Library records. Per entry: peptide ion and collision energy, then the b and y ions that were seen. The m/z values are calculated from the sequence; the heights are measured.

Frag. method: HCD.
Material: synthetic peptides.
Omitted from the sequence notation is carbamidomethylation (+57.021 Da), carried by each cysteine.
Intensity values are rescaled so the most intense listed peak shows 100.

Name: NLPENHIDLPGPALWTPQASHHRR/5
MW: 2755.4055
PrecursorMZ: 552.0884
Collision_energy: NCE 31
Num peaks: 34
175.119 16 y1
228.134 20 b2
325.187 2 b3
330.178 8 y8^3+
346.689 1 y5^2+
363.860 1 y9^3+
382.207 3 y6^2+
446.236 6 y7^2+
468.279 2 y3
494.763 90 y8^2+
519.611 14 y13^3+
523.767 8 b9^2+
545.287 53 y9^2+
570.969 15 y15^3+
572.293 5 b10^2+
600.804 12 b11^2+
638.326 100 y10^2+
647.006 2 y17^3+
649.330 5 b12^2+
684.849 9 b13^2+
692.370 3 y5
694.868 43 y11^2+
730.387 27 y12^2+
741.391 3 b14^2+
778.913 16 y13^2+
807.424 20 y14^2+
809.405 1 b22^3+
818.416 2 b7
855.950 11 y15^2+
933.442 2 b8
970.006 1 y17^2+
1046.526 8 b9
1143.579 2 b10
1200.601 3 b11

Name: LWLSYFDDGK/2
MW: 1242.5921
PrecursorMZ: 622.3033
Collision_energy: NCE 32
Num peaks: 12
147.113 2 y1
204.134 11 y2
300.171 63 b2
319.161 14 y3
413.255 3 b3
434.188 14 y4
581.257 22 y5
744.320 20 y6
810.419 4 b6
831.352 63 y7
944.436 100 y8
1130.515 10 y9

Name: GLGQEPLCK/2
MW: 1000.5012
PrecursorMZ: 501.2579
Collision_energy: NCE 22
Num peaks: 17
147.113 27 y1
171.113 75 b2
228.134 13 b3
259.144 1 y4^2+
307.143 18 y2
356.193 19 b4
387.694 14 y6^2+
416.205 75 y7^2+
420.228 3 y3
472.747 14 y8^2+
485.235 24 b5
517.280 85 y4
646.323 50 y5
695.372 6 b7
774.381 10 y6
831.403 100 y7
855.403 13 b8

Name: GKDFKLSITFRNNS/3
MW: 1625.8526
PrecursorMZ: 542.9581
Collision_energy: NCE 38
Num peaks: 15
106.050 5 y1
186.124 26 b2
301.151 16 b3
388.719 3 b7^2+
448.219 16 b4
490.237 12 y4
576.314 10 b5
590.328 4 y10^2+
637.305 39 y5
689.398 4 b6
738.353 100 y6
776.430 10 b7
851.437 24 y7
938.469 50 y8
1051.553 23 y9

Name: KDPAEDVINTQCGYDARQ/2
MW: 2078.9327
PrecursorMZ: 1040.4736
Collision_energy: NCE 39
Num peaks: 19
147.076 10 y1
244.129 25 b2
303.178 6 y2
341.182 3 b3
374.215 100 y3
412.219 3 b4
489.242 5 y4
541.262 4 b5
652.305 2 y5
656.289 8 b6
709.326 13 y6
755.357 5 b7
869.357 15 y7
997.416 9 y8
1098.463 15 y9
1212.506 28 y10
1325.590 17 y11
1424.659 7 y12
1539.686 2 y13

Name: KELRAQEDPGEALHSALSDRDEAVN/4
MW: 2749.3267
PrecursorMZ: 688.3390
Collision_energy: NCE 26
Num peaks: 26
133.061 100 y1
232.129 14 y2
485.751 64 b8^2+
525.602 32 b14^3+
554.613 27 b15^3+
578.292 23 b16^3+
615.987 14 b17^3+
627.310 14 b11^2+
657.308 14 y12^2+
662.828 27 b12^2+
683.340 9 b19^3+
719.370 27 b13^2+
787.900 5 b14^2+
816.730 18 b22^3+
831.416 14 b15^2+
831.737 18 y23^3+
840.409 82 b23^3+
842.400 9 y16^2+
873.432 82 b24^3+
874.751 27 y24^3+
890.927 36 y17^2+
905.396 14 y8
970.495 18 b8
1018.480 9 y9
1089.517 9 y10
1176.549 14 y11

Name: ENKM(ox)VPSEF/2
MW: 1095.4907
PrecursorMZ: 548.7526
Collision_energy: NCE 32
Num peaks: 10
166.086 100 y1
244.093 5 b2
295.129 12 y2
372.188 11 b3
382.161 14 y3
479.214 62 y4
519.223 15 b4
618.292 31 b5
802.376 8 b7
931.419 8 b8

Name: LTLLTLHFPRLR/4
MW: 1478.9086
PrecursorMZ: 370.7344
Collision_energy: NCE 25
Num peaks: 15
175.119 1 y1
215.139 17 b2
344.716 5 y5^2+
347.210 2 y8^3+
384.905 9 y9^3+
413.246 12 y6^2+
422.600 8 y10^3+
456.282 5 y11^3+
469.788 13 y7^2+
470.287 8 b8^2+
520.312 73 y8^2+
541.357 3 y4
576.854 100 y9^2+
633.396 7 y10^2+
688.425 2 y5

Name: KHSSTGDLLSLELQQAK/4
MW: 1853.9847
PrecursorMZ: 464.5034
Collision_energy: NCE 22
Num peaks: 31
147.113 5 y1
218.150 7 y2
237.637 3 y4^2+
266.161 1 b2
294.179 21 y5^2+
342.845 5 b10^3+
346.208 14 y3
357.164 6 b7^2+
358.701 5 y6^2+
413.706 28 b8^2+
415.243 10 y7^2+
423.554 4 b12^3+
440.225 1 b4
458.759 4 y8^2+
461.249 4 b13^3+
470.248 36 b9^2+
474.267 48 y4
513.764 100 b10^2+
546.621 9 b15^3+
570.306 36 b11^2+
587.351 76 y5
634.828 74 b12^2+
691.370 5 b13^2+
713.321 4 b7
716.394 51 y6
755.399 2 b14^2+
826.405 8 b8
829.478 6 y7
916.510 6 y8
939.489 3 b9
1026.521 4 b10

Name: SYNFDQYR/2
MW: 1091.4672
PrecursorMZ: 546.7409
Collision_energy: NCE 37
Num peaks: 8
175.119 41 y1
251.103 23 b2
338.182 15 y2
365.146 5 b3
466.241 77 y3
581.268 51 y4
728.336 52 y5
842.379 100 y6

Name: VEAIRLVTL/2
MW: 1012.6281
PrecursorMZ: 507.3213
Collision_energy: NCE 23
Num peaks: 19
132.102 10 y1
229.118 53 b2
233.150 51 y2
300.155 11 b3
332.218 1 y3
341.716 3 b6^2+
391.250 7 b7^2+
413.239 2 b4
441.774 16 b8^2+
445.302 1 y4
457.787 1 y8^2+
569.341 4 b5
601.403 10 y5
682.425 10 b6
714.487 13 y6
781.493 63 b7
785.524 100 y7
882.541 18 b8
914.567 19 y8

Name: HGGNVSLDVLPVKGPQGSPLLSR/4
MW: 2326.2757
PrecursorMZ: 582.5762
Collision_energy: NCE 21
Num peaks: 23
276.630 2 b6^2+
293.190 2 y5^2+
333.172 1 b7^2+
390.685 9 b8^2+
440.220 18 b9^2+
445.930 8 y13^3+
465.220 4 b5
483.624 4 y14^3+
496.762 6 b10^2+
552.253 5 b6
570.330 3 y11^2+
585.372 3 y5
619.864 1 y12^2+
665.337 3 b7
668.391 100 y13^2+
724.933 22 y14^2+
774.467 5 y15^2+
780.363 17 b8
831.981 9 y16^2+
879.432 16 b9
888.523 2 y17^2+
992.516 2 b10
1011.558 1 y10

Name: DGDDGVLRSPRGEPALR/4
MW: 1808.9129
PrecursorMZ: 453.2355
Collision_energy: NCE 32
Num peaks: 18
173.056 14 b2
175.119 34 y1
228.650 4 y4^2+
288.083 5 b3
288.203 10 y2
359.240 4 y3
380.220 5 y10^3+
399.733 5 y7^2+
417.914 22 y11^3+
448.259 7 y8^2+
450.937 11 y12^3+
456.293 17 y4
469.944 100 y13^3+
491.775 11 y9^2+
508.286 96 y14^3+
546.629 65 y15^3+
565.636 56 y16^3+
642.357 3 y6

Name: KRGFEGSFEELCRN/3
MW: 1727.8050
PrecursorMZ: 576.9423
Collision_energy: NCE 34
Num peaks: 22
133.061 16 y1
143.105 6 b2^2+
225.100 3 y3^2+
281.642 6 y4^2+
289.162 16 y2
309.672 5 b5^2+
338.182 10 b6^2+
381.698 24 b7^2+
449.193 67 y3
455.233 13 b8^2+
519.754 22 b9^2+
562.277 76 y4
584.275 22 b10^2+
618.336 18 b5
675.357 15 b6
691.319 100 y5
762.389 39 b7
820.362 81 y6
909.458 20 b8
967.430 13 y7
1038.500 7 b9
1167.543 10 b10